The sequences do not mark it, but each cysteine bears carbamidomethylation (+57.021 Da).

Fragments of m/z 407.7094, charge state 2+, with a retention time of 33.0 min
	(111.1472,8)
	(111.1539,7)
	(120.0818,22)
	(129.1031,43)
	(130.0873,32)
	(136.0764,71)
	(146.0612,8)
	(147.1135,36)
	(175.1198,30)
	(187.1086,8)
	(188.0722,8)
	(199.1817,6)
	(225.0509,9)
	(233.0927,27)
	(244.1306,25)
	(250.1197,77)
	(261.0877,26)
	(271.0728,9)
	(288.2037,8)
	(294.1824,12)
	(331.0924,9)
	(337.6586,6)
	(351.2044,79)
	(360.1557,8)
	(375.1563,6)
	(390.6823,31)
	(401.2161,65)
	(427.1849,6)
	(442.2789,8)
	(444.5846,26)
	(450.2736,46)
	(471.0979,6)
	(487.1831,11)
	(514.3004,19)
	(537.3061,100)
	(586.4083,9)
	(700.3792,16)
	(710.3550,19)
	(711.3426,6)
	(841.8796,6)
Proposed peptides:
* NYSVGFK, probability 0.99
Monoisotopic mass: 813.4021 Da
Precursor error: +2.6 ppm
Cleavages seen: 5 of 6
Protein: Amyloid beta A4 precursor protein-binding family B member 1-interacting protein (APBB1IP, Q7Z5R6)
Position in protein: 44-50
Taxon: Homo sapiens
Observed mass: 813.404 Da
Stretches of unproven order: N1-Y2
What each peak is: 120.0818 = Imm-F; 129.1031 = y1-H2O; 130.0873 = y1-NH3; 136.0764 = Imm-Y; 147.1135 = y1; 187.1086 = internal SV; 244.1306 = internal SVG; 250.1197 = a2; 261.0877 = b2-NH3; 294.1824 = y2; 351.2044 = y3; 450.2736 = y4; 537.3061 = y5

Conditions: In terms of species, the sample is from Homo sapiens. Frag. method: HCD.